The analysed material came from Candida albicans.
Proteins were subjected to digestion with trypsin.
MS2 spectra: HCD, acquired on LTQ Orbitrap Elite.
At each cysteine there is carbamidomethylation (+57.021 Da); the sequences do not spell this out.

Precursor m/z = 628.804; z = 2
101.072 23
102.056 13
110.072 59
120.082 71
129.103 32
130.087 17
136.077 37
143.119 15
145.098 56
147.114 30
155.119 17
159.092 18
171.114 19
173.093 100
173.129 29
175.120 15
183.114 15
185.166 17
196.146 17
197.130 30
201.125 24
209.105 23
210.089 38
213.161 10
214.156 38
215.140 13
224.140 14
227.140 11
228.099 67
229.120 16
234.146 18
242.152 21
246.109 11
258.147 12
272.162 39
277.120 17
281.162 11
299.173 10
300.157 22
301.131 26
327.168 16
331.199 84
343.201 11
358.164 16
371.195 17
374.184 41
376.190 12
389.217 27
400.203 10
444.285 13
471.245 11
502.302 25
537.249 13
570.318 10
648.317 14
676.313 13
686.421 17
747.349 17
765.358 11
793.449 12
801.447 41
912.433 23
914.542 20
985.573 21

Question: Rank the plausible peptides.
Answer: GSTVFEVYHAF
ID confidence: confident

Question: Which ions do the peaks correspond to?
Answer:
m/z 102.06: imm. E
m/z 110.07: imm. H
m/z 120.08: imm. F
m/z 136.08: imm. Y
m/z 228.10: b3-H2O
m/z 246.11: b3
m/z 327.17: b4-H2O
m/z 374.18: y3
m/z 376.19: VFE internal
m/z 400.20: VYH internal
m/z 537.25: y4
m/z 747.35: y6-H2O
m/z 765.36: y6
m/z 912.43: y7

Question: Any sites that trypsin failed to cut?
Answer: No missed cleavages.